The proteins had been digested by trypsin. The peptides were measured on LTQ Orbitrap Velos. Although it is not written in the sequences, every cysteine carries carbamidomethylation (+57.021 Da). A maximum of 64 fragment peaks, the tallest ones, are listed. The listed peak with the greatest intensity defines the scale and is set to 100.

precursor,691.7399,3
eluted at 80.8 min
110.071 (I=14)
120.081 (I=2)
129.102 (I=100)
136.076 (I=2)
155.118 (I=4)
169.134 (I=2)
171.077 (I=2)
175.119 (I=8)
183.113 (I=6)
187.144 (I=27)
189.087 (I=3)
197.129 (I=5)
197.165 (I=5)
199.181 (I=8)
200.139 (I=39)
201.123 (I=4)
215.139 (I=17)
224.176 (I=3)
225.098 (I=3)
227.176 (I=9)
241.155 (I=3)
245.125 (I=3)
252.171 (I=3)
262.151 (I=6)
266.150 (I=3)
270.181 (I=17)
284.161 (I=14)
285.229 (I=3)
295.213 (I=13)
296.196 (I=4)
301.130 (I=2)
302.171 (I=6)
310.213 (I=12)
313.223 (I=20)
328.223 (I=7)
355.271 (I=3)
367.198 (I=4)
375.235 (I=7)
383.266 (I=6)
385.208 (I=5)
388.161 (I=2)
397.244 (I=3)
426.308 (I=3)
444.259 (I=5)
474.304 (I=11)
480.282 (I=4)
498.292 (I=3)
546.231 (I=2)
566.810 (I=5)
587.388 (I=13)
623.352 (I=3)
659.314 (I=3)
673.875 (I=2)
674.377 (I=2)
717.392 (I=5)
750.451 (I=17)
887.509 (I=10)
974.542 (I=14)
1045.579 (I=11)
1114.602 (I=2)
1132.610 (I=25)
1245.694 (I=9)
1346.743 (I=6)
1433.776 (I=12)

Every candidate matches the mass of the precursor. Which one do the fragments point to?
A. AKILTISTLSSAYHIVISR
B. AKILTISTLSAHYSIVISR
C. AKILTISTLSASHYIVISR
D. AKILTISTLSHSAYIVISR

Answer: C
Matched b and y ions: 19 for A, 18 for B, 21 for C and 18 for D.

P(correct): 0.99
Assigned peaks:
mz,ion
175.12,y1
262.15,y2
375.24,y3
474.30,y4
587.39,y5
750.45,y6
887.51,y7
444.26,y7++
974.54,y8
1045.58,y9
1132.61,y10
566.81,y10++
1245.69,y11
623.35,y11++
1346.74,y12
673.88,y12++
1433.78,y13
717.39,y13++
200.14,b2
313.22,b3
426.31,b4
245.13,y2-NH3
1114.60,y10-H2O
183.11,b2-NH3
295.21,b3-H2O
296.20,b3-NH3
285.23,a3
171.08,internal-ST-H2O
187.14,internal-LT-CO
189.09,internal-ST
197.13,internal-LT-H2O
199.18,internal-IL-CO
201.12,internal-IS
215.14,internal-LT
225.10,internal-SH
227.18,internal-IL
284.16,internal-TIS-H2O
301.13,internal-HY
302.17,internal-TIS
310.21,internal-ILT-H2O
328.22,internal-ILT
355.27,internal-KIL
388.16,internal-SHY
110.07,Imm-H
136.08,Imm-Y
674.38,y12++ 13C